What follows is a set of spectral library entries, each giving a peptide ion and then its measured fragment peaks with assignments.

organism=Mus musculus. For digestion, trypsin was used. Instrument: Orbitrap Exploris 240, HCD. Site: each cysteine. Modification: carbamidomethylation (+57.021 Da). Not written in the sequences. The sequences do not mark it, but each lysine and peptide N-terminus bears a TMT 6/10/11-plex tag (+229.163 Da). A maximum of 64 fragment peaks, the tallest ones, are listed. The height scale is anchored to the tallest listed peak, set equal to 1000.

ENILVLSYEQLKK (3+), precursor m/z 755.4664
110.071=209
120.081=410
136.076=326 <Imm-Y>
173.128=244 <internal-LS-CO>
173.149=105
175.119=149
201.123=200 <internal-LS>
228.134=92 <internal-NI>
230.170=1000 <intact tag>
283.144=137
311.139=91
331.218=116 <a1>
341.219=67 <internal-NIL>
348.191=99
359.212=210 <b1>
361.220=135
376.276=474 <y1>
423.812=65 <y3^2>
473.255=296 <b2>
473.327=79
487.841=129 <y4^2>
552.361=68 <y5^2>
558.345=238 <a3>
562.357=79
580.342=66
586.339=440 <b3>
611.350=110
633.894=77 <y6^2>
677.408=94 <y7^2>
679.915=177
699.424=485 <b4>
733.533=191 <y2>
733.952=156 <y8^2>
749.793=123 <precursor-NH3^3>
783.486=129 <y9^2>
793.945=67
798.492=505 <b5>
827.421=227
827.922=312
840.031=91 <y10^2>
846.617=112 <y3>
911.577=188 <b6>
925.511=93
938.443=65
954.070=87
974.678=74 <y4>
980.600=74 <b7-H2O>
998.609=130 <b7>
1018.113=66
1045.630=89
1046.629=90
1054.130=162
1054.634=299
1055.135=588
1103.720=102 <y5>
1198.700=74
1199.698=81
1266.785=102 <y6>
1290.716=81 <b9>
1311.779=73
1312.786=77
1353.816=133 <y7>
1466.898=147 <y8>
1565.972=69 <y9>
Posterior probability: 99%